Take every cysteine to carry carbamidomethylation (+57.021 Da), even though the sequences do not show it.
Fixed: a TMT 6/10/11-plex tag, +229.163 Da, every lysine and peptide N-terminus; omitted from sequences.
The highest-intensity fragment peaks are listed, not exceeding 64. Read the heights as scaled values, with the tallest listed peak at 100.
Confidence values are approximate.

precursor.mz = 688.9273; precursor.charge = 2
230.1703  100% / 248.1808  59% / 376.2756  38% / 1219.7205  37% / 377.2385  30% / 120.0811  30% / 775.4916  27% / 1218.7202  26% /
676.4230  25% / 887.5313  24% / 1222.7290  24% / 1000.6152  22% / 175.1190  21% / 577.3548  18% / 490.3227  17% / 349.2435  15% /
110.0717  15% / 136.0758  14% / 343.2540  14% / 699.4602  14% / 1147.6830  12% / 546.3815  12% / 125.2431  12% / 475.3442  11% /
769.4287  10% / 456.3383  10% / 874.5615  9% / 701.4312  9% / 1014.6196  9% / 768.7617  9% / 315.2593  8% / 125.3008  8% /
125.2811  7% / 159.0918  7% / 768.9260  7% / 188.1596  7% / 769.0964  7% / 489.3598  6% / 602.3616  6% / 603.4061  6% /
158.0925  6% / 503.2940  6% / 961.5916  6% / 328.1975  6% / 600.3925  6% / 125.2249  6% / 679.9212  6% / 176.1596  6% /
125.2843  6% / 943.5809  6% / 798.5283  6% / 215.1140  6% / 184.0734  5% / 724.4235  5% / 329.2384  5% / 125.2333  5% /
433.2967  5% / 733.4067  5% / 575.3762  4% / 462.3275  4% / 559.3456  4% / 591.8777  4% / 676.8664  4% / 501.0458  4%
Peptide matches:
* FLSVVVSALGR 99%
Error: +0.7 ppm; Matched intensity: 48%; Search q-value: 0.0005; Residues the ladder does not order: A8-G10
Fragment ions:
230.1703  100% intact tag / 248.1808  59% ? / 376.2756  38% ? / 1219.7205  37% ? / 377.2385  30% b1+ / 120.0811  30% imm(F) / 775.4916  27% b5+ / 1218.7202  26% ? /
676.4230  25% b4+ / 887.5313  24% y9+ / 1222.7290  24% ? / 1000.6152  22% y10+ / 175.1190  21% y1+ / 577.3548  18% b3+ / 490.3227  17% b2+ / 349.2435  15% a1+ /
110.0717  15% ? / 136.0758  14% ? / 343.2540  14% ? / 699.4602  14% ? / 1147.6830  12% ? / 546.3815  12% ? / 125.2431  12% ? / 475.3442  11% ? /
769.4287  10% ? / 456.3383  10% ? / 874.5615  9% b6+ / 701.4312  9% y7+ / 1014.6196  9% b8-H2O+ / 768.7617  9% ? / 315.2593  8% ? / 125.3008  8% ? /
125.2811  7% ? / 159.0918  7% ? / 768.9260  7% ? / 188.1596  7% ? / 769.0964  7% ? / 489.3598  6% ? / 602.3616  6% y6+ / 603.4061  6% ? /
158.0925  6% y1-NH3+ / 503.2940  6% y5+ / 961.5916  6% b7+ / 328.1975  6% y3-NH3+ / 600.3925  6% ? / 125.2249  6% ? / 679.9212  6% prec-H2O++ / 176.1596  6% ? /
125.2843  6% ? / 943.5809  6% b7-H2O+ / 798.5283  6% ? / 215.1140  6% y2-NH3+ / 184.0734  5% ? / 724.4235  5% ? / 329.2384  5% ? / 125.2333  5% ? /
433.2967  5% ? / 733.4067  5% ? / 575.3762  4% ? / 462.3275  4% a2+ / 559.3456  4% b3-H2O+ / 591.8777  4% ? / 676.8664  4% ? / 501.0458  4% ?

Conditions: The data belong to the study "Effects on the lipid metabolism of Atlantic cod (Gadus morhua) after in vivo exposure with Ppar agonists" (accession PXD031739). Species sampled: Gadus morhua. Recorded for this sample: material: liver. Proteins were digested with trypsin. Peptides were fragmented with HCD and the spectra were recorded on Q Exactive.